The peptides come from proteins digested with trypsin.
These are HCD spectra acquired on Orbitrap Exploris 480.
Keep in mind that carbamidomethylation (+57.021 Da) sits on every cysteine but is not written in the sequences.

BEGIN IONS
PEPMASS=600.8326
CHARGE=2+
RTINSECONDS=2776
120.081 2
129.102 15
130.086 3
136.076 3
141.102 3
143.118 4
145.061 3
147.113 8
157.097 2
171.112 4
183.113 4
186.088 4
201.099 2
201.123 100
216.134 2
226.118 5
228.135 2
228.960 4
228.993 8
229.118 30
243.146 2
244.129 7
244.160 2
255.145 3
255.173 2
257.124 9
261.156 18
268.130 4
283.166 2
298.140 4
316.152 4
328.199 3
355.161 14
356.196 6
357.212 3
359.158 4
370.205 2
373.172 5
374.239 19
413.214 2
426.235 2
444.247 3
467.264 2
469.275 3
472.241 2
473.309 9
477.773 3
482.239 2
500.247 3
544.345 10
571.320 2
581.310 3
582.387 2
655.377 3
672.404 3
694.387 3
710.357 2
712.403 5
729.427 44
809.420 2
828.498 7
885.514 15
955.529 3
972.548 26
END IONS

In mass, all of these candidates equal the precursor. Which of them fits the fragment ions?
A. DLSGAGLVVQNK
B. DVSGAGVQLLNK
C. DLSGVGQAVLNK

The answer is C.

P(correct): 0.99
Annotation: {"147.113": "y1", "261.156": "y2", "374.239": "y3", "473.309": "y4", "544.345": "y5", "672.404": "y6", "729.427": "y7", "828.498": "y8", "885.514": "y9", "972.548": "y10", "229.118": "b2", "316.152": "b3", "373.172": "b4", "472.241": "b5", "129.102": "y1-H2O", "130.086": "y1-NH3", "243.146": "y2-H2O", "244.129": "y2-NH3", "357.212": "y3-NH3", "655.377": "y6-NH3", "712.403": "y7-NH3", "955.529": "y10-NH3", "477.773": "y10-H2O++", "298.140": "b3-H2O", "355.161": "b4-H2O", "809.420": "b9-H2O", "201.123": "a2", "444.247": "a5", "143.118": "internal-AV-CO", "145.061": "internal-SG", "157.097": "internal-GV", "171.112": "internal-AV", "186.088": "internal-GQ", "228.135": "internal-LN", "257.124": "internal-GQA", "356.196": "internal-VGQA"}